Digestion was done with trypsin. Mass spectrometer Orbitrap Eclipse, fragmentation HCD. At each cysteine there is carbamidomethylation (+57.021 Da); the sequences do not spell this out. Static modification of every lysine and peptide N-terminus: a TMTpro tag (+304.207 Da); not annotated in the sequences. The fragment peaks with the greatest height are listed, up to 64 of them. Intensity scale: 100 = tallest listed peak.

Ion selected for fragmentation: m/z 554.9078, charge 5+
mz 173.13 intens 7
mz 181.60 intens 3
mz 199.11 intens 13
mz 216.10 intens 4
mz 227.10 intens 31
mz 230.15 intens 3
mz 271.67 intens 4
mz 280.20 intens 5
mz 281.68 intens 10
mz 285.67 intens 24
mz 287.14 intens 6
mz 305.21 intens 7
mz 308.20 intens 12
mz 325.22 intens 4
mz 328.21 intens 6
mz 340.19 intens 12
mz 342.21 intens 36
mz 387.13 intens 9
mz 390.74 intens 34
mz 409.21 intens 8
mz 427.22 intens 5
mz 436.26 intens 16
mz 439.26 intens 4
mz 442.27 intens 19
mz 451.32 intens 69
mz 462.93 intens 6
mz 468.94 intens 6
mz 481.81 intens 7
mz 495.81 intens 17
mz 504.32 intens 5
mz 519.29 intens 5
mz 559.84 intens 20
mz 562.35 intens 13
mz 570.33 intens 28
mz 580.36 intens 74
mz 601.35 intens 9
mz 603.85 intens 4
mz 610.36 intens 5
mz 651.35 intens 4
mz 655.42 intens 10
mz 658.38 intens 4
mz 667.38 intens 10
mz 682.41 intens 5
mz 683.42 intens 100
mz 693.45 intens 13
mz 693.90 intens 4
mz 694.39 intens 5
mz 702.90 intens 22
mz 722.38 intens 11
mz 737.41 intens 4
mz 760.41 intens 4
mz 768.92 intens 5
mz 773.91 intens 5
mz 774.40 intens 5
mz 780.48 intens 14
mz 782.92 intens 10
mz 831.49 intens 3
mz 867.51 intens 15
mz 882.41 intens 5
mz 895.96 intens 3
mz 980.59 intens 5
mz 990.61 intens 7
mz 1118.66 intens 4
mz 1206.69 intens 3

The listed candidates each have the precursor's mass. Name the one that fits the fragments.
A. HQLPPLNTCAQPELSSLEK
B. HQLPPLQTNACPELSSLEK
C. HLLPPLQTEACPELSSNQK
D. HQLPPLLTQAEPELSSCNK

The answer is HQLPPLQTNACPELSSLEK, option B.

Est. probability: 99%
Assigned peaks:
451.32  y1
580.36  y2
693.45  y3
867.51  y5
980.59  y6
1206.69  y8
603.85  y8++
442.27  b1
570.33  b2
285.67  b2++
683.42  b3
342.21  b3++
780.48  b4
390.74  b4++
439.26  b5++
990.61  b6
495.81  b6++
1118.66  b7
559.84  b7++
610.36  b8++
667.38  b9++
702.90  b10++
782.92  b11++
895.96  b13++
562.35  y2-H2O
281.68  y2-H2O++
601.35  b8-H2O++
658.38  b9-H2O++
693.90  b10-H2O++
694.39  b10-NH3++
773.91  b11-H2O++
774.40  b11-NH3++
655.42  a3
199.11  int PE-CO
216.10  int TN
227.10  int PE
287.14  int TNA
308.20  int LPP
340.19  int PEL
387.13  int CPE
427.22  int PELS
436.26  int QLPP
651.35  int PPLQTN
305.21  tag ion